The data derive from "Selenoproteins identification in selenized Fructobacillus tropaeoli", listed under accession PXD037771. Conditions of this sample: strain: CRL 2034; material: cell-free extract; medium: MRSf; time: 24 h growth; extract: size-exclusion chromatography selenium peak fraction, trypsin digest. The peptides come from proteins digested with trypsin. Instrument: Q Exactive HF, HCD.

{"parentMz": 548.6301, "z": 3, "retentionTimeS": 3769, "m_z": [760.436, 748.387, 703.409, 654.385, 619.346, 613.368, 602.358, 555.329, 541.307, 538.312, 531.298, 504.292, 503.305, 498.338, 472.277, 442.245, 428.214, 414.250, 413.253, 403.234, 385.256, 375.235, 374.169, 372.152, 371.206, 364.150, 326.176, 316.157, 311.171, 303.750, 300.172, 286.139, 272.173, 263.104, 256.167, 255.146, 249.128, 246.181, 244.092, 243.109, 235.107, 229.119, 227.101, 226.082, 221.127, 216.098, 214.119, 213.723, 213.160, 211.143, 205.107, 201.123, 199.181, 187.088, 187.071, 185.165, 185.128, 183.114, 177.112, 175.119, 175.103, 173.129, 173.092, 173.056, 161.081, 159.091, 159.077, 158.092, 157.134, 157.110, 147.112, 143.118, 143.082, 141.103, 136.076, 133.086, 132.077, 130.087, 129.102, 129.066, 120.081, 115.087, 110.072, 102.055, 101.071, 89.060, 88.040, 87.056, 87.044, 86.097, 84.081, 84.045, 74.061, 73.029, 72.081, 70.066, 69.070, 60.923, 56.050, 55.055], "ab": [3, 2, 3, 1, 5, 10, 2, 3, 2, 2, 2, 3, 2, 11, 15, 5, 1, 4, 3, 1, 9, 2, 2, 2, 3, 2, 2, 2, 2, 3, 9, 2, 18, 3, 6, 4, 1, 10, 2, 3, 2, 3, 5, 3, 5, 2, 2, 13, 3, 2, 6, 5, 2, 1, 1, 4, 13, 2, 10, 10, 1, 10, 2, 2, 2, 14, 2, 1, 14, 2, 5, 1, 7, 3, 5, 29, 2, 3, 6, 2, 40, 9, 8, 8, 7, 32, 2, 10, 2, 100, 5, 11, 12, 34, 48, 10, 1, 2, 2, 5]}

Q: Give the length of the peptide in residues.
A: 16 amino acid residues.

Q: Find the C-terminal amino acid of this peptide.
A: It is arginine (R).

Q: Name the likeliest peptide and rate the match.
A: LALDGANGATFDLLPR, probability 99%

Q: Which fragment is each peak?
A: 175.119 y1 | 272.173 y2 | 385.256 y3 | 498.338 y4 | 613.368 y5 | 760.436 y6 | 185.128 b2 | 157.110 y1-H2O | 158.092 y1-NH3 | 255.146 y2-NH3 | 157.134 a2 | 243.109 int GAN | 244.092 int DGA | 286.139 int LDG | 364.150 int TFD | 70.066 imm(P) | 74.061 imm(T) | 86.097 imm(L/I) | 87.056 imm(N) | 88.040 imm(D) | 120.081 imm(F)